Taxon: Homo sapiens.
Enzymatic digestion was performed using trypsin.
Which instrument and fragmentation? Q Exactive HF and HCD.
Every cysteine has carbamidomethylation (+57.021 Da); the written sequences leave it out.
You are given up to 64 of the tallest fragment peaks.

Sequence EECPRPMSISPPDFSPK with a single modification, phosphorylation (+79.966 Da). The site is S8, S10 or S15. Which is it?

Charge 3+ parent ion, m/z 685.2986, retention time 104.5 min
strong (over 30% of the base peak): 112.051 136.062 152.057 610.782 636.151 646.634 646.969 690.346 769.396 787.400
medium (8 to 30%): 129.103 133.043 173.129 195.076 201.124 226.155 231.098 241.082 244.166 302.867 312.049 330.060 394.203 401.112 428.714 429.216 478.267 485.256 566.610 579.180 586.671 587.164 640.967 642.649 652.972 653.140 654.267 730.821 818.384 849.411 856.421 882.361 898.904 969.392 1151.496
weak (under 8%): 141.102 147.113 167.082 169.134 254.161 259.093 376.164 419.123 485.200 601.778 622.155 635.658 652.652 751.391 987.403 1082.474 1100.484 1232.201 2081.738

Ion(s) b8 at 987.403 and b9 at 1100.484: match for S10, no match for S8. On the basis of y7 2+ at 394.203, y6 at 690.346 and y7 at 787.400, the site that fits is S10, not S15. S10 is the modified position, so the peptide reads EECPRPMSIS(ph)PPDFSPK.

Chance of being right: 99%
Matched peaks: {"y1 +K": 147.113, "y2 +P": 244.166, "y4 +FS": 478.267, "y6 +PD": 690.346, "y7 +P": 787.400, "y7 2+": 394.203, "y14 2+": 818.384, "b2 +EE": 259.093, "b3 +C": 419.123, "b8": 987.403, "b9 +I": 1100.484, "y1-H2O": 129.103, "y2-H2O": 226.155, "y7-H2O": 769.396, "y8-H3PO4": 856.421, "y8-H3PO4 2+": 428.714, "y9-H3PO4 2+": 485.256, "y15-H3PO4 2+": 849.411, "b2-H2O": 241.082, "b3-H2O": 401.112, "b5-H2O": 654.267, "b6-H2O 2+": 376.164, "b7-H2O": 882.361, "b8-H2O": 969.392, "b8-H2O 2+": 485.200, "b9-H2O": 1082.474, "a2": 231.098, "PMSI internal": 429.216, "immonium C(cam)": 133.043}